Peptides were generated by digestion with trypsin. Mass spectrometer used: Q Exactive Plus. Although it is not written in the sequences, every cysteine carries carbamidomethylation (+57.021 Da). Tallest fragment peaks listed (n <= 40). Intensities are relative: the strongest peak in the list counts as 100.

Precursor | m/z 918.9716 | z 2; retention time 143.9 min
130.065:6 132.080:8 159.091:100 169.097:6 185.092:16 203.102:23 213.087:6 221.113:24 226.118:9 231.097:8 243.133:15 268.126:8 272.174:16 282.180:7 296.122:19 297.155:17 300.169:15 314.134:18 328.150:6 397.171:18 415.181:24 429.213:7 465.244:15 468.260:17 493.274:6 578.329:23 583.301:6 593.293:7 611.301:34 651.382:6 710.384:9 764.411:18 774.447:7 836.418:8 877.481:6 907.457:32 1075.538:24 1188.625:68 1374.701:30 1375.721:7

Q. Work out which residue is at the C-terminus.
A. Threonine (T).

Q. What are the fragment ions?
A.
ion	m/z
y2 +TT	221.113
b2 +SP	185.092
b4 +TE	415.181
b6 +PV	611.301
b8 +PQ	836.418
b9 +A	907.457
b11 +PA	1075.538
b12 +L	1188.625
b13 +W	1374.701
y2-18	203.102
b3-18	268.126
b4-18	397.171
b6-18	593.293
internal AP	169.097
internal TE-18	213.087
internal PQ	226.118
internal TE	231.097
internal IE	243.133
internal LW-28	272.174
internal PAL	282.180
internal PQA	297.155
internal LW	300.169
internal PTE	328.150
internal WIE	429.213
internal PQAPA	465.244
internal PALW	468.260
internal PVPQA	493.274
internal PQAPAL	578.329
internal PALWIE	710.384
W immonium	159.091

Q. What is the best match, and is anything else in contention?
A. SPTEPVPQAPALWIETT (prob. 98%)

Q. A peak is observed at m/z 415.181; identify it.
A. The peak at m/z 415.181 is assigned to b4, which represents the first 4 residues (SPTE), charge 1+.

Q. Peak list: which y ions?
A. y2.

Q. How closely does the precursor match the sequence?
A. The calculated m/z comes out at 918.9725, for an error of -1.0 ppm.